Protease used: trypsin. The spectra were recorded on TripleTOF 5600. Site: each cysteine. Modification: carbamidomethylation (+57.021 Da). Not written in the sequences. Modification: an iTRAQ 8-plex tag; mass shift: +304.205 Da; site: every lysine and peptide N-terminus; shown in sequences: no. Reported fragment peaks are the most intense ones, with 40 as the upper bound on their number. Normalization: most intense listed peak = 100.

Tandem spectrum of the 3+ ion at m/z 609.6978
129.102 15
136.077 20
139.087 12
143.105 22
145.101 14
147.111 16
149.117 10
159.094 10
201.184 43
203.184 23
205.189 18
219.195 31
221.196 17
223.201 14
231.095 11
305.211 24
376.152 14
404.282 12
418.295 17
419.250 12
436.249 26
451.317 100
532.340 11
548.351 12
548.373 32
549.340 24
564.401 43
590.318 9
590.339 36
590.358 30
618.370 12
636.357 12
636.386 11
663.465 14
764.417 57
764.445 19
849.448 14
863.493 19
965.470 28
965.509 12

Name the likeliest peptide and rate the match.
MLSAGVTEAVLK 0.99

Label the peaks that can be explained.
y1+ (451.32) | y2+ (564.40) | y3+ (663.47) | y7++ (532.34) | b1+ (436.25) | b2+ (549.34) | b3+ (636.36) | b5+ (764.42) | b6+ (863.49) | b3-H2O+ (618.37) | cleaved tag (305.21)

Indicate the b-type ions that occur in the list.
b1, b2, b3, b5 and b6.

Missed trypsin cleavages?
Count: 0.

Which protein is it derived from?
Rap1 GTPase-GDP dissociation stimulator 1 (RAP1GDS1, A0ABI7Y9G1), residues 398 to 409.